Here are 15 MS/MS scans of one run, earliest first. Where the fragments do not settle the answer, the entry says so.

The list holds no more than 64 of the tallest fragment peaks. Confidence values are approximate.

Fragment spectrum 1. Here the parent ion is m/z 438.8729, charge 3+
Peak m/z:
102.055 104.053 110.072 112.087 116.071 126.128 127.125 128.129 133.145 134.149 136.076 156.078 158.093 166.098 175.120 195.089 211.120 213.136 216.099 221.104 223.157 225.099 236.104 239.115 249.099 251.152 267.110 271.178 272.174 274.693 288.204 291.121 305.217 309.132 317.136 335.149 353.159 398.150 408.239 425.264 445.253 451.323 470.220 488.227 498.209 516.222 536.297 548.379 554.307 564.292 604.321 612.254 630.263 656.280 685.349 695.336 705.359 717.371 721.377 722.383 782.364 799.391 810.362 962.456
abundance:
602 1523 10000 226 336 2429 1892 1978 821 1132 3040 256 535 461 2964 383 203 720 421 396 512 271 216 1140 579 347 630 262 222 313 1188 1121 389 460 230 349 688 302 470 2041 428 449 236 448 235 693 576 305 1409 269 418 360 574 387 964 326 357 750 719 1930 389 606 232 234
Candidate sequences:
  HTNYNMEHIR (confidence 0.99)
Mods: none; Molecular formula: C55H83N19O17S; Explained intensity: 64%; Taxon: Mus musculus
Ions assigned:
  102.055 immonium E
  104.053 immonium M
  110.072 immonium H
  112.087 immonium R-NH3
  136.076 immonium Y
  158.093 y1-NH3
  175.120 y1
  211.120 a2
  213.136 y3 2+
  216.099 internal TN
  221.104 b2-H2O
  223.157 internal HI-CO
  239.115 b2
  249.099 internal EH-H2O
  251.152 internal HI
  267.110 internal EH
  271.178 y2-NH3
  288.204 y2
  335.149 b3-H2O
  353.159 b3
  398.150 internal MEH
  408.239 y3-NH3
  425.264 y3
  488.227 a4
  498.209 b4-H2O
  516.222 b4
  536.297 y4-H2O
  554.307 y4
  612.254 b5-H2O
  630.263 b5
  685.349 y5
  782.364 y6-NH3
  799.391 y6
  962.456 y7

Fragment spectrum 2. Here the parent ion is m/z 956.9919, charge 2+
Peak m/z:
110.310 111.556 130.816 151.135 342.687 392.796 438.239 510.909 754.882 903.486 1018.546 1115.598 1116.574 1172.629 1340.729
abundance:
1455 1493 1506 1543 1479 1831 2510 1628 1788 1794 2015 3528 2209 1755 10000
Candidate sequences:
  QTSQQPAGPPAQQRPPPQ (confidence 0.90)
Mods: none; Molecular formula: C81H129N27O27; Explained intensity: 54%; Taxon: Mus musculus
Ions assigned:
  438.239 y4
  1018.546 y9
  1115.598 y10
  1172.629 y11
  1340.729 y13

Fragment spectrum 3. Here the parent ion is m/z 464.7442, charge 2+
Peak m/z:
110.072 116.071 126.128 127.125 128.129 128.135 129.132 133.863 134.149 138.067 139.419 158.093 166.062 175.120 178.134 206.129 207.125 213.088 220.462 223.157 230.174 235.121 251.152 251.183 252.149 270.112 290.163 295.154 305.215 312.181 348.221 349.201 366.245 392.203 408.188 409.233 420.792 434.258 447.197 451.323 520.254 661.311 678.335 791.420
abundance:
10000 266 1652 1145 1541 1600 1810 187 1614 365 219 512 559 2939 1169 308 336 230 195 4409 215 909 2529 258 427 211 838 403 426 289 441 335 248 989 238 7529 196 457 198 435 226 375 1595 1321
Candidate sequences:
  HLGPDPHR (confidence 0.99)
Mods: none; Molecular formula: C40H61N15O11; Explained intensity: 68%; Taxon: Mus musculus
Ions assigned:
  110.072 immonium H
  158.093 y1-NH3
  175.120 y1
  207.125 internal PH-CO
  213.088 internal PD
  223.157 a2
  235.121 internal PH
  251.152 b2
  270.112 internal GPD
  290.163 b3-H2O
  295.154 y2-NH3
  312.181 y2
  392.203 y3-NH3
  409.233 y3
  520.254 b5
  661.311 y6-NH3
  678.335 y6
  791.420 y7

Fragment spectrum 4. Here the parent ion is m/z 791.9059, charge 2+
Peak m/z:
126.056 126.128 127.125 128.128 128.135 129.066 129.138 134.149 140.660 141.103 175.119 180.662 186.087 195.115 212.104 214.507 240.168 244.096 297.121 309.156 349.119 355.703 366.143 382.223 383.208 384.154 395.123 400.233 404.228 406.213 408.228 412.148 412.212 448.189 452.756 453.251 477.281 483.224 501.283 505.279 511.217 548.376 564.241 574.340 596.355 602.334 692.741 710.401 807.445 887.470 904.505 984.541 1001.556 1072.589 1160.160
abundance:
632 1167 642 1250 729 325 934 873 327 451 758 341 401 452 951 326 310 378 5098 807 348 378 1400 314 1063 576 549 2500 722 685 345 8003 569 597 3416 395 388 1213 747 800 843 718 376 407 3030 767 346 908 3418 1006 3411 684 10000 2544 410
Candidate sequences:
  QGQ[Ammonia-loss]DVAPPPNPVPQR (confidence 0.65)
  Q[Ammonia-loss]GQDVAPPPNPVPQR (confidence 0.05)
The peaks do not settle the modification site.
Ions assigned for the leading candidate:
  175.119 y1
  186.087 b2
  195.115 internal PP
  212.104 internal PN
  297.121 b3
  309.156 internal PPN
  382.223 y3-H2O
  383.208 y3-NH3
  384.154 a4
  395.123 b4-NH3
  400.233 y3
  404.228 y7 2+
  406.213 internal PPPN
  408.228 internal PNPV
  412.148 b4
  452.756 y8 2+
  483.224 a5
  501.283 y9 2+
  505.279 internal PPNPV
  511.217 b5
  564.241 b6-H2O
  596.355 y5
  602.334 internal PPPNPV
  710.401 y6
  807.445 y7
  887.470 y8-NH3
  904.505 y8
  984.541 y9-NH3
  1001.556 y9
  1072.589 y10

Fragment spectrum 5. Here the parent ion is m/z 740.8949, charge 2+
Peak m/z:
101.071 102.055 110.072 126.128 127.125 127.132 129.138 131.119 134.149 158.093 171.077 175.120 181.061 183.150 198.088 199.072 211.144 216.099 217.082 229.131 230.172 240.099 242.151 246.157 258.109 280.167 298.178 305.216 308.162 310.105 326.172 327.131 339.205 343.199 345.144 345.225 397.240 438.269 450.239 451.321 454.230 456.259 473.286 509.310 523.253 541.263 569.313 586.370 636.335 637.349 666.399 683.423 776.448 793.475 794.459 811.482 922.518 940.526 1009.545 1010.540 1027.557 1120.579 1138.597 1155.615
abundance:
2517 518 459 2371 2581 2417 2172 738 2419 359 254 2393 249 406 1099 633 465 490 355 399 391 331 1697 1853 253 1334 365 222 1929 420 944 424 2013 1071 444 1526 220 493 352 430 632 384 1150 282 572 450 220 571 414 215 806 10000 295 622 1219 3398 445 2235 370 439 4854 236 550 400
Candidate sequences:
  Q[Ammonia-loss]TLQSEQPLQVAR (confidence 0.60)
  QTLQ[Ammonia-loss]SEQPLQVAR (confidence 0.10)
The peaks do not settle the modification site.
Ions assigned for the leading candidate:
  101.071 immonium Q
  102.055 immonium E
  158.093 y1-NH3
  175.120 y1
  183.150 internal PL-CO
  198.088 internal QS-H2O
  199.072 internal SE-H2O
  211.144 internal PL
  216.099 internal QS
  217.082 internal SE
  229.131 y2-NH3
  240.099 internal EQ-H2O
  242.151 internal LQ
  246.157 y2
  258.109 internal EQ
  298.178 a3
  308.162 b3-H2O
  326.172 b3
  327.131 internal QSE-H2O
  339.205 internal QPL
  343.199 internal TLQ
  345.144 internal QSE
  345.225 y3
  454.230 b4
  456.259 y4-NH3
  473.286 y4
  509.310 internal PLQVA
  523.253 b5-H2O
  541.263 b5
  586.370 y5
  666.399 y6-NH3
  683.423 y6
  794.459 y7-NH3
  811.482 y7
  922.518 y8-H2O
  940.526 y8
  1009.545 y9-H2O
  1010.540 y9-NH3
  1027.557 y9
  1138.597 y10-NH3
  1155.615 y10

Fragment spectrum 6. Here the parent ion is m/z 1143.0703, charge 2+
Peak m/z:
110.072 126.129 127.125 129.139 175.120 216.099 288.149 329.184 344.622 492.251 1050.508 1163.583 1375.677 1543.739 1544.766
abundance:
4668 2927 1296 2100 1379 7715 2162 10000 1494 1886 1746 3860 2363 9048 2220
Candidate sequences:
  TNLYIHPAPDLATEEVSQMR (confidence 0.90)
Mods: none; Molecular formula: C99H157N27O33S; Explained intensity: 82%; Taxon: Mus musculus
Ions assigned:
  110.072 immonium H
  175.120 y1
  216.099 b2
  288.149 y2-H2O
  329.184 b3
  492.251 b4
  1050.508 y9
  1163.583 y10
  1375.677 y12
  1543.739 y14

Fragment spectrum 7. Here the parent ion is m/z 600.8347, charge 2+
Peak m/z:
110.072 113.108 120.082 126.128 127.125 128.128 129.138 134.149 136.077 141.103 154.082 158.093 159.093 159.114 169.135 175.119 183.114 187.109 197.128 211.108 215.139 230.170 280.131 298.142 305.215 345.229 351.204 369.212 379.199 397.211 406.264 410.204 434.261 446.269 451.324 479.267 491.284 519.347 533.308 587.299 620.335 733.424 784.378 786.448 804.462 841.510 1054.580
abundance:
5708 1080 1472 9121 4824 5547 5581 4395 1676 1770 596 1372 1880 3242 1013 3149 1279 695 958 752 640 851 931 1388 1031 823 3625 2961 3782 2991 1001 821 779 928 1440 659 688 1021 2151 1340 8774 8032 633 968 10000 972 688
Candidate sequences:
  Q[Ammonia-loss]VSVALSSGTIR (confidence 0.70)
Ions assigned:
  158.093 y1-NH3
  159.114 internal VS-CO
  175.119 y1
  183.114 a2
  187.109 internal VS
  197.128 internal TI-H2O
  211.108 b2
  215.139 internal TI
  280.131 b3-H2O
  298.142 b3
  369.212 a4
  379.199 b4-H2O
  397.211 b4
  446.269 y4
  533.308 y5
  620.335 y6
  733.424 y7
  786.448 y8-H2O
  804.462 y8

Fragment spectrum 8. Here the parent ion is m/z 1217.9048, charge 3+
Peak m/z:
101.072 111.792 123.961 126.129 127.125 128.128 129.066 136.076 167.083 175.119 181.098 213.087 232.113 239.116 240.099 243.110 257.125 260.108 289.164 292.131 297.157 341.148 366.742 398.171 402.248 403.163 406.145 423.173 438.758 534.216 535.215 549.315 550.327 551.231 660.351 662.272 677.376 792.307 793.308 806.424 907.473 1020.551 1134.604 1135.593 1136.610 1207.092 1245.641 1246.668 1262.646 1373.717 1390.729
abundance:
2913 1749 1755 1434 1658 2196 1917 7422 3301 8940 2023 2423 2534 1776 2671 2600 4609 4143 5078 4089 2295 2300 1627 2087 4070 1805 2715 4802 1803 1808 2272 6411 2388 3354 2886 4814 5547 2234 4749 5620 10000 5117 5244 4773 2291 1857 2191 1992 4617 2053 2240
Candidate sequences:
  QMYQQMLLEGGVNQEDGPDQQQNLTEQFLNR (confidence 0.90)
Mods: none; Molecular formula: C153H239N45O55S2; Explained intensity: 73%; Taxon: Mus musculus
Ions assigned:
  101.072 a1
  136.076 immonium Y
  175.119 y1
  213.087 internal PD
  232.113 a2
  243.110 internal NQ
  257.125 internal QQ
  260.108 b2
  289.164 y2
  292.131 internal YQ
  341.148 internal PDQ
  398.171 internal GPDQ
  402.248 y3
  406.145 b3-NH3
  423.173 b3
  549.315 y4
  551.231 b4
  660.351 y5-NH3
  662.272 b5-NH3
  677.376 y5
  792.307 b6-H2O
  793.308 b6-NH3
  806.424 y6
  907.473 y7
  1020.551 y8
  1134.604 y9
  1245.641 y10-NH3
  1262.646 y10
  1390.729 y11

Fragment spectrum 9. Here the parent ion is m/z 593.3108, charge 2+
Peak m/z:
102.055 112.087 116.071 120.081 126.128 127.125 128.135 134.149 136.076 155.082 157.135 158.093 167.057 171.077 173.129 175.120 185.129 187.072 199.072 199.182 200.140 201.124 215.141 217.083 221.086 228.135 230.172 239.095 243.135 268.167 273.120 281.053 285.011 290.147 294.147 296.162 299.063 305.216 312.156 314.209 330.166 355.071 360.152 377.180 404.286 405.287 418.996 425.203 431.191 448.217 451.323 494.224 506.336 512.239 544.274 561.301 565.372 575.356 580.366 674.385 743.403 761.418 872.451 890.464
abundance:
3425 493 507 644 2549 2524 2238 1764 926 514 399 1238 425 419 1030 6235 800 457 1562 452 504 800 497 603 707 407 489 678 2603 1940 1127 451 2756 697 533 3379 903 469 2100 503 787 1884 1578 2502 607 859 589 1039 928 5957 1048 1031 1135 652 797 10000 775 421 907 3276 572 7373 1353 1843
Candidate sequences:
  Q[Ammonia-loss]ALESILASDR (confidence 0.70)
Ions assigned:
  102.055 immonium E
  112.087 immonium R-NH3
  155.082 a2
  157.135 internal AL-CO
  158.093 y1-NH3
  173.129 internal SI-CO
  175.120 y1
  185.129 internal AL
  199.072 internal ES-H2O
  201.124 internal SI
  215.141 internal LE-CO
  217.083 internal ES
  243.135 internal LE
  268.167 a3
  273.120 y2-NH3
  290.147 y2
  296.162 b3
  312.156 internal LES-H2O
  314.209 internal SIL
  330.166 internal LES
  360.152 y3-NH3
  377.180 y3
  425.203 b4
  431.191 y4-NH3
  448.217 y4
  494.224 b5-H2O
  512.239 b5
  544.274 y5-NH3
  561.301 y5
  674.385 y6
  743.403 y7-H2O
  761.418 y7
  872.451 y8-H2O
  890.464 y8

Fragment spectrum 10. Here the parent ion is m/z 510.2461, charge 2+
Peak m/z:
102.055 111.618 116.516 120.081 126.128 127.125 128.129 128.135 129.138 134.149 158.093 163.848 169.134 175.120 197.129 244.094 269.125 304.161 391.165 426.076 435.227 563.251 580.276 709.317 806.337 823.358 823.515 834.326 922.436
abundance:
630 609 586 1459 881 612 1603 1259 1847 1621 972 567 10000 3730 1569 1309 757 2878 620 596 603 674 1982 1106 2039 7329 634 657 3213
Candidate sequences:
  PVNEFEER (confidence 0.99)
Mods: none; Molecular formula: C44H66N12O16; Explained intensity: 75%; Taxon: Mus musculus
Ions assigned:
  102.055 immonium E
  120.081 immonium F
  158.093 y1-NH3
  169.134 a2
  175.120 y1
  197.129 b2
  244.094 internal NE
  304.161 y2
  391.165 internal NEF
  563.251 y4-NH3
  580.276 y4
  709.317 y5
  806.337 y6-NH3
  823.358 y6
  922.436 y7

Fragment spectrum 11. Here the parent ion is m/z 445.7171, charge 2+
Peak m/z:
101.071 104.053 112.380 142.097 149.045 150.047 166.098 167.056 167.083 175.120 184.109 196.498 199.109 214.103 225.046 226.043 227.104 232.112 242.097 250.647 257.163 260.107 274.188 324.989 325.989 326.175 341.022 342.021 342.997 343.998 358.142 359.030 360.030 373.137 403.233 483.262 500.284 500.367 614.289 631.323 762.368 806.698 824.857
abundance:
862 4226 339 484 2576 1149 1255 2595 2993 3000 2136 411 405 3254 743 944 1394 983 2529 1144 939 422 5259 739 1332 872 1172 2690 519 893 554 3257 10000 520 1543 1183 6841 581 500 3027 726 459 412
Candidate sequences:
  QMMPEVR (confidence 0.99)
Mods: none; Molecular formula: C36H63N11O11S2; Explained intensity: 47%; Taxon: Mus musculus
Ions assigned:
  101.071 a1
  104.053 immonium M
  175.120 y1
  199.109 internal PE-CO
  227.104 internal PE
  232.112 a2
  242.097 b2-H2O
  250.647 y4 2+
  257.163 y2-NH3
  260.107 b2
  274.188 y2
  326.175 internal PEV
  358.142 internal MPE
  373.137 b3-H2O
  403.233 y3
  483.262 y4-NH3
  500.284 y4
  631.323 y5
  762.368 y6

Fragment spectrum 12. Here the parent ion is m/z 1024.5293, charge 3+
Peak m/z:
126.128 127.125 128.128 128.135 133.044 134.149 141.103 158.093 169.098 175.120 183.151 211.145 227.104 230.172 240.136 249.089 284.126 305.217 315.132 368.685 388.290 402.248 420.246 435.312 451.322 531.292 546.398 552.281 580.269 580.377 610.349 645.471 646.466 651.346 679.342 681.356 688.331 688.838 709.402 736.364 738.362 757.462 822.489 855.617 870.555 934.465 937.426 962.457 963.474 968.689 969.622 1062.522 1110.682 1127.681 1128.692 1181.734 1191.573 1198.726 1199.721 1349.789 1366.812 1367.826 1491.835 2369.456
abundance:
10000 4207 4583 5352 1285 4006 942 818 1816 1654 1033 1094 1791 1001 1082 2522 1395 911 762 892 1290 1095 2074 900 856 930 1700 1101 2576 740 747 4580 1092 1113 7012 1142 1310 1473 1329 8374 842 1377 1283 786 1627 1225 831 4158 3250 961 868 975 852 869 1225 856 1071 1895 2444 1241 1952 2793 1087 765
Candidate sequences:
  GPQVPAGEPTQEASGATATKAGMNRVFLQR picked at isotope +2 (confidence 0.55)
Ions assigned:
  158.093 y1-NH3
  175.120 y1
  736.364 b8
  934.465 b10
  1062.522 b11
  1191.573 b12
  1491.835 y13

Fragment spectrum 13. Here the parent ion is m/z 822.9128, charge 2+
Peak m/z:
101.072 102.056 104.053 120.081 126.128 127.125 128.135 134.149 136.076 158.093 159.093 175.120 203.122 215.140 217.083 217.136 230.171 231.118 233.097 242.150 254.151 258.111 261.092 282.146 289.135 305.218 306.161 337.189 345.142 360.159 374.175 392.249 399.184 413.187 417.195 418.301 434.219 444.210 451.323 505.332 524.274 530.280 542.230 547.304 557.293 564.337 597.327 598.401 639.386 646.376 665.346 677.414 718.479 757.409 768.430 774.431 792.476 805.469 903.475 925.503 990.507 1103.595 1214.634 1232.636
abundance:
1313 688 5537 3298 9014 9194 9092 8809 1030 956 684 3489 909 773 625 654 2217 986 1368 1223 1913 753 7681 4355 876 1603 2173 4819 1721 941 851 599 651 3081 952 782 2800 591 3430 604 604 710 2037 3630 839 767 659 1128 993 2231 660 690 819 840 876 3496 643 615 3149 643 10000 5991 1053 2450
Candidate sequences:
  Q[Ammonia-loss]AVMELSEQVLQMR (confidence 0.70)
Ions assigned:
  101.072 immonium Q
  102.056 immonium E
  104.053 immonium M
  158.093 y1-NH3
  175.120 y1
  203.122 internal VM-CO
  217.083 internal SE
  231.118 internal VM
  233.097 internal ME-CO
  242.150 internal LQ
  254.151 a3
  258.111 internal EQ
  261.092 internal ME
  282.146 b3
  289.135 y2-NH3
  306.161 y2
  345.142 internal SEQ
  360.159 internal VME
  374.175 internal MEL
  413.187 b4
  417.195 y3-NH3
  434.219 y3
  444.210 internal SEQV
  530.280 y4-NH3
  542.230 b5
  547.304 y4
  646.376 y5
  757.409 y6-NH3
  774.431 y6
  903.475 y7
  990.507 y8
  1103.595 y9
  1214.634 y10-H2O
  1232.636 y10

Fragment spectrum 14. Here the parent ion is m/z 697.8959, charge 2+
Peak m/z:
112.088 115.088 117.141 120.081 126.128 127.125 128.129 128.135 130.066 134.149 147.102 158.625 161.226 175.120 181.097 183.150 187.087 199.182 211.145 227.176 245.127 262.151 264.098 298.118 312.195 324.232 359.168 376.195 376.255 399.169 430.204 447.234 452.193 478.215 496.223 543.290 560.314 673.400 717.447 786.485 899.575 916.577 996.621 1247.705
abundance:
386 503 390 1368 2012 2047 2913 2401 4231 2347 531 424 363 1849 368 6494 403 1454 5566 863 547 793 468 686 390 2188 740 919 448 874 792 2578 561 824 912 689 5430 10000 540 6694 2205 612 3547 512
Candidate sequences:
  Q[Ammonia-loss]WTPLIILANSR (confidence 0.75)
Ions assigned:
  112.088 immonium R-NH3
  175.120 y1
  183.150 internal PL-CO
  199.182 internal LI-CO
  211.145 internal PL
  227.176 internal LI
  245.127 y2-NH3
  262.151 y2
  298.118 b2
  312.195 internal TPL
  324.232 internal PLI
  359.168 y3-NH3
  376.195 y3
  399.169 b3
  430.204 y4-NH3
  447.234 y4
  478.215 b4-H2O
  496.223 b4
  543.290 y5-NH3
  560.314 y5
  673.400 y6
  786.485 y7
  899.575 y8
  996.621 y9

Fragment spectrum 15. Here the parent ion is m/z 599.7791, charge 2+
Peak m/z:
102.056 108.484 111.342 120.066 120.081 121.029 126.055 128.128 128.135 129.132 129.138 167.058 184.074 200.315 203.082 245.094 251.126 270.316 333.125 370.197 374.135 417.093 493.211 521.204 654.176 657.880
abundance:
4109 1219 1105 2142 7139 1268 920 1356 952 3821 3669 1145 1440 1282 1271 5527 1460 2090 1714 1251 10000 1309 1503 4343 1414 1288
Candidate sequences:
  FN[Ammonia-loss]EFMSNILT (confidence 0.40)
Ions assigned:
  102.056 y1-H2O
  120.066 y1
  120.081 immonium F
  245.094 b2
  333.125 internal MSN
  374.135 b3
  493.211 a4
  521.204 b4

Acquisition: The sample was sourced from Mus musculus. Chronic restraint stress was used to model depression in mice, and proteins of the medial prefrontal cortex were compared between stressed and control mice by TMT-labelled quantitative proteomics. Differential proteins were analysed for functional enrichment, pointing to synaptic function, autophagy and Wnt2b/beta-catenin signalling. Peptides were generated by digestion with trypsin. MS used: Orbitrap Fusion Lumos.